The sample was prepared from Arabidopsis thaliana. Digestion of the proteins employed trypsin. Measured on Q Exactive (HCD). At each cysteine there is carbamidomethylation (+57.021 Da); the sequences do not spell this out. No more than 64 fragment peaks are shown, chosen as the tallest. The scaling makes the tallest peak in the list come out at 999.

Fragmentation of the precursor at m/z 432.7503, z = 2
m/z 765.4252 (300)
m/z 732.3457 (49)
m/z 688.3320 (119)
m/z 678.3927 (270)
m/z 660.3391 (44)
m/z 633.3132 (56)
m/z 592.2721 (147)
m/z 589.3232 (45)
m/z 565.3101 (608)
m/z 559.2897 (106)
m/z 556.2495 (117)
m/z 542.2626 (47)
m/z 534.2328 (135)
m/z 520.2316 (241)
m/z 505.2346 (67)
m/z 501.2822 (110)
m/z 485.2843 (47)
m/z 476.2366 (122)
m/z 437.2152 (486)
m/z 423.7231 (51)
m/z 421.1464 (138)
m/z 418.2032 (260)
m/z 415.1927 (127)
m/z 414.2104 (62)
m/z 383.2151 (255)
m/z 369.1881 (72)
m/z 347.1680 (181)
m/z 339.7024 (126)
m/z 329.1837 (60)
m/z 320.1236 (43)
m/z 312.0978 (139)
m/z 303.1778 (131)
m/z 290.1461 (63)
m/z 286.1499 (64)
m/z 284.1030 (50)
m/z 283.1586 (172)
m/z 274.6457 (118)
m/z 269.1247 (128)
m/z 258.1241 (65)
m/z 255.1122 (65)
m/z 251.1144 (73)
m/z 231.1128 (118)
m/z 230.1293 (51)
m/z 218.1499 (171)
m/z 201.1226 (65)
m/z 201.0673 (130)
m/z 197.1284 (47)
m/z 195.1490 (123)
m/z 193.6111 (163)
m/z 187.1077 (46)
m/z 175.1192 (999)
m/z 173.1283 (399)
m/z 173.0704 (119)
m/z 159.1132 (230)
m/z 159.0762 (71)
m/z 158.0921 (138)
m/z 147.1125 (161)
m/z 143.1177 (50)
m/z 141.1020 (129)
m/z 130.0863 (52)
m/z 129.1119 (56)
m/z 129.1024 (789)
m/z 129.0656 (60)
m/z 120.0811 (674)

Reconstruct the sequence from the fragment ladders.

A precursor at m/z 432.7503 with charge 2+ means a neutral mass of 863.486 Da.

y ladder, read from the C-terminal end, beginning with water plus a proton (19.018):
y1 175.1192: +156.1014 = R
y2 290.1461: +115.0269 = D
y3 437.2152: +147.0691 = F
y4 565.3101: +128.0949 = K
y5 678.3927: +113.0826 = L/I
y6 765.4252: +87.0325 = S
Intact peptide (MH+) less the final y ion: 99.07 = V

The peptide that matches is VSLKFDR, with a calculated mass of 863.487 Da. The mass differences alone cannot distinguish L from I.

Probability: 0.99
Fragment assignments: {"120.0811": "imm(F)", "129.1119": "imm(R)", "158.0921": "y1-NH3", "159.1132": "a2", "173.1283": "int SL-CO", "175.1192": "y1", "187.1077": "b2", "201.1226": "int SL", "274.6457": "y4-NH3(2+)", "283.1586": "y4(2+)", "290.1461": "y2", "339.7024": "y5(2+)", "383.2151": "y6(2+)", "437.2152": "y3", "565.3101": "y4", "678.3927": "y5", "765.4252": "y6"}